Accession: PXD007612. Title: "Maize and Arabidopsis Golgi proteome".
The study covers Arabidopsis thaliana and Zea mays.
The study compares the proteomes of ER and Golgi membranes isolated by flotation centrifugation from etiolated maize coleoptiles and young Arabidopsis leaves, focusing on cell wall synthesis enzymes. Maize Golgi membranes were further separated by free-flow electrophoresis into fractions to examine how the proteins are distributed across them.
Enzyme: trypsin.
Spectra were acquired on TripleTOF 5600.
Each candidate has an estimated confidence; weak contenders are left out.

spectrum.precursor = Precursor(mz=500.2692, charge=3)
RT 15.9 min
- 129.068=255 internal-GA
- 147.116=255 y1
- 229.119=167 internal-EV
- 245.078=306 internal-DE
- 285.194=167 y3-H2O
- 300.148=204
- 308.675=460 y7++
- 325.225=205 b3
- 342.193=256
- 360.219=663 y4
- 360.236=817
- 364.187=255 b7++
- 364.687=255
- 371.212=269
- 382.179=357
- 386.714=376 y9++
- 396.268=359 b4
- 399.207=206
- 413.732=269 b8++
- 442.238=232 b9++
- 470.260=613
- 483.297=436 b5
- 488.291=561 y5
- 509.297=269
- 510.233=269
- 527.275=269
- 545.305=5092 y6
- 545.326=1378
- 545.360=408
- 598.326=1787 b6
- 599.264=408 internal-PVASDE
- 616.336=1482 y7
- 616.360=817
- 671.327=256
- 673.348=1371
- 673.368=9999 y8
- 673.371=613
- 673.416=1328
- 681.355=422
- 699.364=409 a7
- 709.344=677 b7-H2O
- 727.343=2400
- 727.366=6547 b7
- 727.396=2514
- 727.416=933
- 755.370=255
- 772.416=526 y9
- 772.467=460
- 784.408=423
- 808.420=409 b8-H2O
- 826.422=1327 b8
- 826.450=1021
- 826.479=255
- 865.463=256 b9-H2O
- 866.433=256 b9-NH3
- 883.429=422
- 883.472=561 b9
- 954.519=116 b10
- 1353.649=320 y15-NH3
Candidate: KPVASDEVGAGQGGVK
Confidence: 99%
PTMs: none
Precursor mass error: +4.7 ppm
Explained intensity: 65%
Backbone bonds with an ion: 11 of 15
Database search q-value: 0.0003
Neutral mass: 1497.786 Da